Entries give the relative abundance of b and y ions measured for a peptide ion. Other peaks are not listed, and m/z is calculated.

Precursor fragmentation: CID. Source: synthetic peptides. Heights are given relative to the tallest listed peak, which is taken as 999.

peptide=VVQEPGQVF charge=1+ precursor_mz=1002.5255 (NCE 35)
547.287 999 = y5;
837.446 996 = b8;
738.378 303 = b7;
804.389 175 = y7;
676.330 131 = y6;
456.245 35 = b4;
610.320 28 = b6;
393.213 7 = y3;
327.203 5 = b3;
553.298 5 = b5;
450.235 5 = y4;
903.457 4 = y8

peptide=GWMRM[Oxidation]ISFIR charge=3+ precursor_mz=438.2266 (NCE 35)
535.286 999 = y8²⁺;
522.303 271 = y4;
244.108 216 = b2;
396.188 160 = b6²⁺;
469.766 136 = y7²⁺;
628.326 53 = y9²⁺;
175.119 53 = y1;
288.203 45 = y2;
635.388 43 = y5;
339.646 39 = b5²⁺;
531.250 28 = b4;
375.149 22 = b3;
513.238 17 = b8²⁺;
678.285 16 = b5;
318.197 13 = y5²⁺;
791.369 12 = b6;
266.128 9 = b4²⁺;
435.271 7 = y3;
218.139 4 = y3²⁺;
569.780 4 = b9²⁺;
878.401 3 = b7;
782.423 3 = y6;
1025.470 1 = b8;
439.704 1 = b7²⁺

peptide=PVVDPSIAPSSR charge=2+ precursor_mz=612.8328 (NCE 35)
814.442 999 = y8;
411.224 538 = b4;
1028.537 396 = y10;
929.469 317 = y9;
517.273 197 = y5;
446.236 152 = y4;
197.128 110 = b2;
779.430 92 = b8;
708.393 89 = b7;
296.197 85 = b3;
407.725 62 = y8²⁺;
717.389 46 = y7;
630.357 26 = y6;
595.309 24 = b6;
508.277 18 = b5;
1127.605 16 = y11;
514.772 12 = y10²⁺;
465.238 11 = y9²⁺;
564.306 7 = y11²⁺;
1050.547 4 = b11;
262.151 2 = y2;
876.483 2 = b9;
963.515 2 = b10;
349.183 2 = y3;
175.119 1 = y1;
359.198 1 = y7²⁺

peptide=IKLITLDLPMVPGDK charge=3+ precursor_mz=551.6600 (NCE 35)
372.191 999 = y7²⁺;
743.376 591 = y7;
542.789 369 = y10²⁺;
910.597 354 = b8;
416.214 224 = y4;
797.513 208 = b7;
455.802 180 = b8²⁺;
696.420 165 = b13²⁺;
515.282 147 = y5;
753.934 128 = b14²⁺;
646.323 120 = y6;
428.733 107 = y8²⁺;
619.383 87 = b11²⁺;
593.313 85 = y11²⁺;
504.329 82 = b9²⁺;
706.397 76 = y13²⁺;
486.247 68 = y9²⁺;
682.486 60 = b6;
399.260 54 = b7²⁺;
468.354 54 = b4;
770.444 52 = y14²⁺;
569.402 42 = b5;
569.849 42 = b10²⁺;
971.487 32 = y9;
649.855 30 = y12²⁺;
355.270 30 = b3;
856.460 25 = y8;
242.186 24 = b2;
319.161 18 = y3;
262.140 13 = y2;
258.145 13 = y5²⁺;
208.611 7 = y4²⁺;
1237.759 6 = b11;
1138.690 5 = b10;
1007.650 4 = b9;
178.139 3 = b3²⁺;
1185.618 2 = y11;
285.205 2 = b5²⁺

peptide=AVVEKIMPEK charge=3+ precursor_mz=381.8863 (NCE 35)
487.273 999 = y8²⁺;
171.113 124 = b2;
373.208 96 = y3;
373.217 96 = y6²⁺;
437.739 52 = y7²⁺;
147.113 17 = y1;
270.181 13 = b3;
499.273 11 = b9²⁺;
504.249 10 = y4;
434.752 8 = b8²⁺;
617.333 7 = y5;
252.628 5 = y4²⁺;
187.108 4 = y3²⁺;
640.403 4 = b6;
527.319 3 = b5;
276.155 3 = y2;
771.443 2 = b7;
264.163 2 = b5²⁺;
399.224 2 = b4;
745.428 2 = y6

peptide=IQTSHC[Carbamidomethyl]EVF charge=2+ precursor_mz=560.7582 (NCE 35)
478.219 999 = b8²⁺;
955.430 501 = b8;
879.367 238 = y7;
856.362 222 = b7;
428.685 140 = b7²⁺;
242.150 99 = b2;
265.155 75 = y2;
166.086 68 = y1;
778.319 27 = y6;
567.289 21 = b5;
343.198 18 = b3;
504.216 16 = y8²⁺;
727.319 14 = b6;
691.287 12 = y5;
1007.425 7 = y8;
364.163 4 = b6²⁺;
430.230 3 = b4;
394.197 3 = y3;
440.187 2 = y7²⁺;
346.147 1 = y5²⁺;
284.148 1 = b5²⁺;
554.228 1 = y4